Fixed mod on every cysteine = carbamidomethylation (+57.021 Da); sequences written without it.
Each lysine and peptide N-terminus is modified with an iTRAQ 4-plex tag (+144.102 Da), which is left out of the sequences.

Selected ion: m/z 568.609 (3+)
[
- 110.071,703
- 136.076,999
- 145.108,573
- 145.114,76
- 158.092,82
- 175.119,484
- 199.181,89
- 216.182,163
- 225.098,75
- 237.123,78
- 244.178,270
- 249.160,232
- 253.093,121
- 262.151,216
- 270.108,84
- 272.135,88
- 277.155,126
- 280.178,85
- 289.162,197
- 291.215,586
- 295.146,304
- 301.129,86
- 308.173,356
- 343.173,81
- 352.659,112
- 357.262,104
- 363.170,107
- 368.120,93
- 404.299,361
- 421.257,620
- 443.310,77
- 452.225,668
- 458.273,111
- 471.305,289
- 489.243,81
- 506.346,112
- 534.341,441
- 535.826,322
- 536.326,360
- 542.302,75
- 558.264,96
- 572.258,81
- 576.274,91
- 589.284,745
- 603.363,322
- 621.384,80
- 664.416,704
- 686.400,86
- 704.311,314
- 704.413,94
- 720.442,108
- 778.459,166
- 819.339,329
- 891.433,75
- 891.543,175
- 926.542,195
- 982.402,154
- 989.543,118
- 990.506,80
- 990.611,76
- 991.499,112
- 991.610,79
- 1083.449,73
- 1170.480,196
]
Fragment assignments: 110.071 immonium H | 136.076 immonium Y | 145.108 intact tag | 158.092 y1-NH3 | 175.119 y1 | 225.098 int DH-CO | 253.093 int DH | 272.135 y2-NH3 | 280.178 a1 | 289.162 y2 | 295.146 y4²⁺ | 301.129 int HY | 308.173 b1 | 352.659 y5²⁺ | 368.120 int DDH | 421.257 b2 | 452.225 y3 | 506.346 a3 | 534.341 b3 | 572.258 y4-NH3 | 589.284 y4 | 603.363 b4-H2O | 704.311 y5 | 704.413 b5-H2O | 819.339 y6 | 982.402 y7 | 1083.449 y8 | 1170.480 y9
First choice: YLISTYDDHYNR
Est. probability: 99%
Modifications: only the fixed ones
Monoisotopic mass: 1702.8073 Da
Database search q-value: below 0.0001
Species: Mus musculus
Order not fixed by the main ion series: none

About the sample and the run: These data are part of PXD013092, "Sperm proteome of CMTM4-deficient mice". This sample is of Mus musculus origin. The sample: material: sperm; itraq mix: Cmtm4 knockout and wild type. Proteins were proteolysed with trypsin. The peptides were measured on Q Exactive.